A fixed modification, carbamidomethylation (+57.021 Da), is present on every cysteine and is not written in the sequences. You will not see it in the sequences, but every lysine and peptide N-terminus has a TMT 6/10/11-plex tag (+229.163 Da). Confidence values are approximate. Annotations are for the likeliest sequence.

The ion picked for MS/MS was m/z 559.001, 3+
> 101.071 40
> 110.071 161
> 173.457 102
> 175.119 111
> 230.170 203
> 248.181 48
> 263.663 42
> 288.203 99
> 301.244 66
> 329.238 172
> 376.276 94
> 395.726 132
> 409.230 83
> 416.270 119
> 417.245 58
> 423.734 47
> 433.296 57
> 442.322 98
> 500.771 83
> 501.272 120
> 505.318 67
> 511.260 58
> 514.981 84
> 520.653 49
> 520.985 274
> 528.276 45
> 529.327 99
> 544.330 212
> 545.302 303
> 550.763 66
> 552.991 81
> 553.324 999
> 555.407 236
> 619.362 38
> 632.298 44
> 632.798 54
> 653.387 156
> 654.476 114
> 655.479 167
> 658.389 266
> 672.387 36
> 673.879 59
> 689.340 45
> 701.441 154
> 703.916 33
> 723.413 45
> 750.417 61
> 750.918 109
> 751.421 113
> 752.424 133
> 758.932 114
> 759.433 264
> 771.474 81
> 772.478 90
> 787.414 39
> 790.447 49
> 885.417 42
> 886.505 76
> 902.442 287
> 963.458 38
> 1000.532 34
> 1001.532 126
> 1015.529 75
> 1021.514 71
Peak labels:
* 376.276 = y1 +K
* 505.318 = y2 +E
* 701.441 = y4 +PV
* 772.478 = y5 +A
* 653.387 = b3 +FIY
* 790.447 = b4 +H
* 395.726 = b4 2+
* 553.324 = parent-NH3 3+
* 110.071 = immonium H
* 230.170 = intact tag
Proposed sequence: FIYHLAPVEK (confidence 0.90)
Modifications: only the fixed ones
Molecular formula: C76[13C]8H129N15[15N]2O18
Calculated monoisotopic mass: 1673.9911 Da
Intensity explained: 28%
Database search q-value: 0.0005
Protein match: Spermatogenesis-associated protein 6 (SPATA6, Q9NWH7)
Precursor neutral mass: 1673.981 Da

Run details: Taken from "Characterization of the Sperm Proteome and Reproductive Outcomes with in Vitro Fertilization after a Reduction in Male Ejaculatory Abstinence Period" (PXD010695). The biological material was derived from Homo sapiens. Sample details: material: sperm from semen; clinical group: normal. Protein digestion was performed with trypsin. Instrument used: Orbitrap Fusion. Fragmentation used: HCD.